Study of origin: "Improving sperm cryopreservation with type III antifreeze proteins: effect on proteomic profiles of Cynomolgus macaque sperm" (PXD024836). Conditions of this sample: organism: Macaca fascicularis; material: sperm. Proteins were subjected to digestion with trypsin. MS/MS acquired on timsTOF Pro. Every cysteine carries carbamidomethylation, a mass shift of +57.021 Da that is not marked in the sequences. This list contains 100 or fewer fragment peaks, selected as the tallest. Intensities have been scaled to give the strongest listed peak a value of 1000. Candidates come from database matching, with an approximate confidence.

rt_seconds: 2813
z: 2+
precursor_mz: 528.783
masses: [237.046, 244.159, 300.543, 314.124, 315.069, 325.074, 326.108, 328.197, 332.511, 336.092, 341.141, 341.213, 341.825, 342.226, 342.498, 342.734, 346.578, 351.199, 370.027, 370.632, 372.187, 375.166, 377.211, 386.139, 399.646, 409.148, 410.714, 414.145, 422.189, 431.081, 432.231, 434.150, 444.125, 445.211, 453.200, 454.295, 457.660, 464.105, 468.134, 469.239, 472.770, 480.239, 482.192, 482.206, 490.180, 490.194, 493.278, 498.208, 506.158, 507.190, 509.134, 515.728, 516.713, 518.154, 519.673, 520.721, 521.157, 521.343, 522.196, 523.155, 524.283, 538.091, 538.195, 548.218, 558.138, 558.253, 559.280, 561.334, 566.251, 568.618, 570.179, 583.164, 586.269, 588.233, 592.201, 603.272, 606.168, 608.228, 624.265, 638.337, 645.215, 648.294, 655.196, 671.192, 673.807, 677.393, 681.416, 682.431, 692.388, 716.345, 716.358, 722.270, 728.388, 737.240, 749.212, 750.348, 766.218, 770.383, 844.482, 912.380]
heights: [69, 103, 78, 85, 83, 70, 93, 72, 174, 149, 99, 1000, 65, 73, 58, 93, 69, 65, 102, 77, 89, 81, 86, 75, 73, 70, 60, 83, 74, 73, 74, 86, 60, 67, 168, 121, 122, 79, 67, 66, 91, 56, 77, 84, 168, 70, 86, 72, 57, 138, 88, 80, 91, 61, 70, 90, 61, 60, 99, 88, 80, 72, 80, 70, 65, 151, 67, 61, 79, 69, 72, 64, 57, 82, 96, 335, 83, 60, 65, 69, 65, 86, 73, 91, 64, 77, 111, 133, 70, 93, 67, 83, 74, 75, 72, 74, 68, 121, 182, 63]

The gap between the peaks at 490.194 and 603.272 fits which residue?
Gap 113.078: leucine or isoleucine (L/I), residue mass 113.084.

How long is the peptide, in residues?
The peptide is 9 residues long.

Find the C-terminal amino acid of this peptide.
Lysine, written K.

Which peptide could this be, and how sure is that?
DPYNILPPK - 0.95

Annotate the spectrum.
244.159  y2
341.213  y3
454.295  y4
490.194  b4
603.272  b5
681.416  y6
716.358  b6
844.482  y7

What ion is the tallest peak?
Ion: y3. m/z: 341.213. Corresponds to the last 3 residues (PPK), charge 1+.

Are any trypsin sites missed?
None.